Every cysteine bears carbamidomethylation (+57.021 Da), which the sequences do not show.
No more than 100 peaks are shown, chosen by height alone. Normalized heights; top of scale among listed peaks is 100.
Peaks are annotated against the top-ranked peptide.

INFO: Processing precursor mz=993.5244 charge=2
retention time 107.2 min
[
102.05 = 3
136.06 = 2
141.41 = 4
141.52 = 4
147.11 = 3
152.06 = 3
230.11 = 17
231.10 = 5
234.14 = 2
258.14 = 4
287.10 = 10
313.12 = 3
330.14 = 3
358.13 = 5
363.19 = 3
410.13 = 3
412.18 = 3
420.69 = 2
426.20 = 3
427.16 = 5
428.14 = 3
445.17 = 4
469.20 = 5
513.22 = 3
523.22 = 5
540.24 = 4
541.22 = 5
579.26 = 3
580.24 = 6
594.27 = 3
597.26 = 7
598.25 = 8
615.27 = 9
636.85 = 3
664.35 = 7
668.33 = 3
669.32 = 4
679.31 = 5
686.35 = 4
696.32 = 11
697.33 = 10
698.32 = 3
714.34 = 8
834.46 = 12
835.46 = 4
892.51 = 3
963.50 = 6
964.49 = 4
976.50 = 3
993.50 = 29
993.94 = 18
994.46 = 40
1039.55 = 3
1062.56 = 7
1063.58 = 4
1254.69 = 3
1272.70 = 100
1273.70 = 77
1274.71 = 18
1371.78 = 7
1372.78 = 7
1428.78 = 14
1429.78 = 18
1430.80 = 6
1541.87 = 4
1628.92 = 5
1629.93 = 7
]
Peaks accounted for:
y1	147.11
y2	234.14
y3	363.19
y6	664.35
y8	834.46
y9	963.50
y10	1062.56
y12	1272.70
y12^2+	636.85
y13	1371.78
y14	1428.78
y15	1541.87
y16	1628.92
b3	287.10
b4	358.13
b5	445.17
b7	615.27
b8	714.34
y12-H2O	1254.69
b5-H2O	427.16
b5-NH3	428.14
b6-H2O	540.24
b6-NH3	541.22
b7-H2O	597.26
b7-NH3	598.25
b8-H2O	696.32
a4	330.14
a8	686.35
int SLG	258.14
immonium E	102.05
y12 isotope	1273.70
y12 2nd isotope	1274.71
y13 isotope	1372.78
y14 isotope	1429.78
y14 2nd isotope	1430.80
y16 isotope	1629.93
Putative peptide: DNGASLGVPIVEGLSTIESK, probability 99%
Calculated mass: 1985.0317 Da; Precursor error: +1.3 ppm; Intensity explained: 66%; Bond coverage: 13 of 19; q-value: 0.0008; Measured neutral mass: 1985.034 Da; Stretches of unproven order: D1-G3, P9-I10, G13-L14, S15-I17

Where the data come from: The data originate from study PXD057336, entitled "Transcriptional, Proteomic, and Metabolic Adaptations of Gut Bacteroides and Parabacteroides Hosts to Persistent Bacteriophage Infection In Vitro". Digestion of the proteins employed trypsin. The instrument was Orbitrap Exploris 480, and the fragmentation method was HCD.